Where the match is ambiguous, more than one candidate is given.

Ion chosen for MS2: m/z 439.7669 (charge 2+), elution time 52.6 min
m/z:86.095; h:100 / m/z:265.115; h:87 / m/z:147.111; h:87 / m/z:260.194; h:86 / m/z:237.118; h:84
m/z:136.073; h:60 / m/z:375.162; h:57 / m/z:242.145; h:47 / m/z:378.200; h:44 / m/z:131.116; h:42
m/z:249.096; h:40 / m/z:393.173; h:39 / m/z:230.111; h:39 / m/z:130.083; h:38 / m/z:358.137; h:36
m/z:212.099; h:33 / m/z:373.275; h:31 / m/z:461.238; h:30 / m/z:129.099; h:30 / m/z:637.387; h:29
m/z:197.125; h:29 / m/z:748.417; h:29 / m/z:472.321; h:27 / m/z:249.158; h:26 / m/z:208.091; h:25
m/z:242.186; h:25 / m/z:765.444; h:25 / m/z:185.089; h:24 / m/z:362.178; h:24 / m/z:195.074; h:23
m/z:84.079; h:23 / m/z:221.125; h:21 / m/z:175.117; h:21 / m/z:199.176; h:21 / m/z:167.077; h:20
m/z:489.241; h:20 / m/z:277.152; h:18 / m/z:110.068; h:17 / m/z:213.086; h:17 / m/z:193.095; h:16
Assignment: YTIQIIK [0.50]
Assignments: 84.08 = imm K-NH3; 86.10 = imm L/I; 129.10 = y1-H2O; 130.08 = y1-NH3; 136.07 = imm Y; 147.11 = y1; 237.12 = a2; 242.19 = y2-H2O; 260.19 = y2; 265.12 = b2; 373.28 = y3; 378.20 = b3

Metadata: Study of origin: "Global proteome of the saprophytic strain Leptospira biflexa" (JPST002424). The study catalogues the global proteome of the saprophytic spirochete Leptospira biflexa serovar Patoc strain Patoc 1 (Paris). It compares the proteome with that of pathogenic Leptospira interrogans by orthology analysis. The runs are gel sections of SDS-PAGE lanes of L. biflexa protein samples. Sample conditions: organism: Leptospira biflexa; strain: serovar Patoc strain Patoc 1 (Paris); fraction: gel section 5. The proteins were cleaved with trypsin. Acquisition was done on Q Exactive.